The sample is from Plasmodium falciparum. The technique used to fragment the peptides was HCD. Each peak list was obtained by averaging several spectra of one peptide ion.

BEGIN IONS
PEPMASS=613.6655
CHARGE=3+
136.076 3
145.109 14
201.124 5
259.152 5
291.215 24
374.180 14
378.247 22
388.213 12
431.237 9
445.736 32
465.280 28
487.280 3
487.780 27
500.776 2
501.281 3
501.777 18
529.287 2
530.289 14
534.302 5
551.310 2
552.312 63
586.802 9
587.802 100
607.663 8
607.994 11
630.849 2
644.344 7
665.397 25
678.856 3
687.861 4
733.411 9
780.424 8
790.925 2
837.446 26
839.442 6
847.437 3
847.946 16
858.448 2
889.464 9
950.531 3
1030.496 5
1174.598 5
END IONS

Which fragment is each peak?
145.11 (whole tag) | 201.12 (internal-IS) | 259.15 (b1) | 291.22 (y1) | 374.18 (b2) | 378.25 (y2) | 388.21 (b4²⁺) | 465.28 (y3) | 501.78 (b6²⁺) | 530.29 (b7²⁺) | 534.30 (y4-H2O) | 552.31 (y4) | 587.80 (b8²⁺) | 607.66 (precursor-H2O³⁺) | 607.99 (precursor-NH3³⁺) | 644.34 (b9²⁺) | 665.40 (y5) | 678.86 (b10-H2O²⁺) | 687.86 (b10²⁺) | 733.41 (y11²⁺) | 780.42 (y6) | 790.93 (y12²⁺) | 837.45 (y7) | 889.46 (b5) | 950.53 (y8) | 1174.60 (b8)

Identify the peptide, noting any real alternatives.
{"[+144.1021]-NDK[+144.1021]ENIGDISSSK[+144.1021]": "99%"}

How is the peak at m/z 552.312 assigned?
Assignment for m/z 552.312: y4, i.e. the last 4 residues (SSSK), charge 1+.

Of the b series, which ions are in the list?
b1, b2, b4, b5, b6, b7, b8, b9 and b10.

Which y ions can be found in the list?
y1, y2, y3, y4, y5, y6, y7, y8, y11 and y12.